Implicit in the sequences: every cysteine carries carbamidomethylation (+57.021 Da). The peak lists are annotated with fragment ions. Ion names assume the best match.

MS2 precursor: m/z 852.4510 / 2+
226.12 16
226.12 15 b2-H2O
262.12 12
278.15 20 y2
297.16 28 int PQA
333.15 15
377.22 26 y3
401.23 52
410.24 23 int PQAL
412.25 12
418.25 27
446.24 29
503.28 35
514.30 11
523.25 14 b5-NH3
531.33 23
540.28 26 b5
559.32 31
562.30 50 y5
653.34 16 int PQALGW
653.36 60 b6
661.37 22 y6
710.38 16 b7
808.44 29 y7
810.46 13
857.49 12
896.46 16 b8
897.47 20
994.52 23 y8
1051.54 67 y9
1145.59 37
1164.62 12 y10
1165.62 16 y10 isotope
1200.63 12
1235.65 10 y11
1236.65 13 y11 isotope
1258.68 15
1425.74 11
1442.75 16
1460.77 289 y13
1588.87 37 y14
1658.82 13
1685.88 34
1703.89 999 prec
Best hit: DKPQALGWFVGQVMK
Posterior probability: 0.99
Modified residues: none; Elemental formula: C79H122N20O20S; Intensity explained: 80%; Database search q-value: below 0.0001

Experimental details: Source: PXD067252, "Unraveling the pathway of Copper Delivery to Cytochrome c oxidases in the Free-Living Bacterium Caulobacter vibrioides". The sample was obtained from Caulobacter vibrioides NA1000. Experimental condition: strain: NA1000; material: whole cells. The peptides result from digestion with trypsin. Acquisition instrument: timsTOF Pro.